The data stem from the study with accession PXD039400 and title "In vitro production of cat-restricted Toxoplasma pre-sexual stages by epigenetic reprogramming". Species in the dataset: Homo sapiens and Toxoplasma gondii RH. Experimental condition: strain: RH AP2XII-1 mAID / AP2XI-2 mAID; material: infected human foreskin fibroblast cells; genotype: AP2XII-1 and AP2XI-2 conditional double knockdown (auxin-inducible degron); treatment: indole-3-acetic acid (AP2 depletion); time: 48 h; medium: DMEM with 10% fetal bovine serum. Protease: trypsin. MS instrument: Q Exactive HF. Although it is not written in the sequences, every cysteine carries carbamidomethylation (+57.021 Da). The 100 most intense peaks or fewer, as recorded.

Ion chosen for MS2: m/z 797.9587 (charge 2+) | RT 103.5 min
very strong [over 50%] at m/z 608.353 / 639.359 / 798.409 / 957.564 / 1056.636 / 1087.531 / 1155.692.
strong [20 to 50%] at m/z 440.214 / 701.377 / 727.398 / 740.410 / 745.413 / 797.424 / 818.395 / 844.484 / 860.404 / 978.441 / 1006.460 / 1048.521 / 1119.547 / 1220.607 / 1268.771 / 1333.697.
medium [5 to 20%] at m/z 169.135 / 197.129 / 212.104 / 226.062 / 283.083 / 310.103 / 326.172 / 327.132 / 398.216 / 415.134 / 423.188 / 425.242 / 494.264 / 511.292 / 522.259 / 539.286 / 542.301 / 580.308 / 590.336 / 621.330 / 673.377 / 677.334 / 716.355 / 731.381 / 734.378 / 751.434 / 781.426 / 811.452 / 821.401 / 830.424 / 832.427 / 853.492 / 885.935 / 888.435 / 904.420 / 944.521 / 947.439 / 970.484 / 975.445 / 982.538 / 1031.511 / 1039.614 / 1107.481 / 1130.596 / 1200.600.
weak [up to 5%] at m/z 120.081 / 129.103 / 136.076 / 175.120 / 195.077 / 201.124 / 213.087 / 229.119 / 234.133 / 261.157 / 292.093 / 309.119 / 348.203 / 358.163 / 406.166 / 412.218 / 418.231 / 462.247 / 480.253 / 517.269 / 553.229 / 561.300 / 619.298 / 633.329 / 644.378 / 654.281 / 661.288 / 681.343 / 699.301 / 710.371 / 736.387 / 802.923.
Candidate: NPDLVVLVHPLHNK
Assignment confidence: confident
Modifications: none
Calculated monoisotopic mass: 1593.8991 Da
Error: +2.3 ppm
Bonds covered: 10 of 13
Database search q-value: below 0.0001
Labelled peaks:
mz,ion
129.103,y1-H2O
195.077,b2-NH3
212.104,b2
261.157,y2
309.119,b3-H2O
310.103,b3-NH3
326.172,int(PDL)
327.132,b3
348.203,int(HPL)
398.216,y3
412.218,a4
423.188,b4-NH3
425.242,int(PDLV)
440.214,b4
462.247,int(PLHN)
511.292,a5
522.259,b5-NH3
539.286,b5
608.353,y5
621.330,b6-NH3
745.413,y6
751.434,b7
844.484,y7
957.564,y8
1039.614,y9-NH3
1056.636,y9
1155.692,y10
1268.771,y11